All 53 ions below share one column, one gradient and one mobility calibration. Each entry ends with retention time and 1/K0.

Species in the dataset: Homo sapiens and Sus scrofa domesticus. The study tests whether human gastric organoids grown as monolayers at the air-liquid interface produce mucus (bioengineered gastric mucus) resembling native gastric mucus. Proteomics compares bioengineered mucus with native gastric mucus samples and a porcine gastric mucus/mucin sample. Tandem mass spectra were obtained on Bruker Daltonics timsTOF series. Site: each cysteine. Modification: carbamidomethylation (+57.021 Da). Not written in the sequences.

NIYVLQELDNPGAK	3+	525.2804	44.0	0.794
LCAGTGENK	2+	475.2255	3.3	0.786
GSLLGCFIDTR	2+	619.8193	46.2	0.908
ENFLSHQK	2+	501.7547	11.5	0.786
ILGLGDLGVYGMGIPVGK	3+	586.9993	64.5	0.837
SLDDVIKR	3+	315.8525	19.6	0.672
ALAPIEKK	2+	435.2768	18.8	0.756
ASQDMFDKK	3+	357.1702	9.8	0.654
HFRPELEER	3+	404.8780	15.5	0.735
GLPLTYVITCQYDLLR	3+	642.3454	66.9	0.801
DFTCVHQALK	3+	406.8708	21.8	0.700
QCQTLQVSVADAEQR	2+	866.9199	27.5	1.023
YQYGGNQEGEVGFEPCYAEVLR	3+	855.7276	46.7	0.920
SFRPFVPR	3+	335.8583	25.7	0.687
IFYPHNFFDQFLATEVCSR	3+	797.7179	68.5	0.910
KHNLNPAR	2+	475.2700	2.1	0.794
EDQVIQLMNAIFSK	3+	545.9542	71.6	0.810
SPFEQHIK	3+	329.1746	14.0	0.637
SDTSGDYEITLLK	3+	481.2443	37.1	0.741
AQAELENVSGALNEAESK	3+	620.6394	35.7	0.876
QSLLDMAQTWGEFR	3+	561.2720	59.4	0.812
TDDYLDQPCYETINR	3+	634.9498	32.0	0.798
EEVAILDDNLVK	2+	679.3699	39.8	0.909
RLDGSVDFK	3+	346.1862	18.2	0.709
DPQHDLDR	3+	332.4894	7.2	0.661
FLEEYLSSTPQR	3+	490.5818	35.4	0.784
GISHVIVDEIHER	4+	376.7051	30.0	0.722
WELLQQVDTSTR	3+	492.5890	40.5	0.767
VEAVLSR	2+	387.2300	12.4	0.733
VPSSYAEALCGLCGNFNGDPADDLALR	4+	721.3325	58.2	0.890
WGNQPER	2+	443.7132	7.7	0.745
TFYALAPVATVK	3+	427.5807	40.1	0.723
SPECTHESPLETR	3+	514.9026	14.3	0.731
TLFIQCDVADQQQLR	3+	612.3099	38.9	0.829
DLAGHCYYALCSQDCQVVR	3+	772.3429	34.9	0.874
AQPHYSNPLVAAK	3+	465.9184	22.7	0.719
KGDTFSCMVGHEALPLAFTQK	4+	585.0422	49.2	0.820
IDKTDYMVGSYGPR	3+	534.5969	26.9	0.778
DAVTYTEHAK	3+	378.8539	9.7	0.706
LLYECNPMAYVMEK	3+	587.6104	50.9	0.829
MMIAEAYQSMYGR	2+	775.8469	40.0	0.994
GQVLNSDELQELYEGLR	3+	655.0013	55.5	0.874
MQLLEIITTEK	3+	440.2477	50.3	0.718
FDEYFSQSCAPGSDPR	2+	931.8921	28.9	1.038
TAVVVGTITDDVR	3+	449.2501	32.9	0.758
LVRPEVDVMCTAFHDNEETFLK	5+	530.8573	54.2	0.807
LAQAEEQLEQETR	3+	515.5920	23.3	0.778
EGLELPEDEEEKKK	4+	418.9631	20.9	0.700
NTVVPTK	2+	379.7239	7.1	0.732
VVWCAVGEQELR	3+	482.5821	36.0	0.761
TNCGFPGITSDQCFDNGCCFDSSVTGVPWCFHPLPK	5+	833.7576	63.5	0.984
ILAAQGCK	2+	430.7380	7.3	0.766
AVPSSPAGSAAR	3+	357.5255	2.6	0.723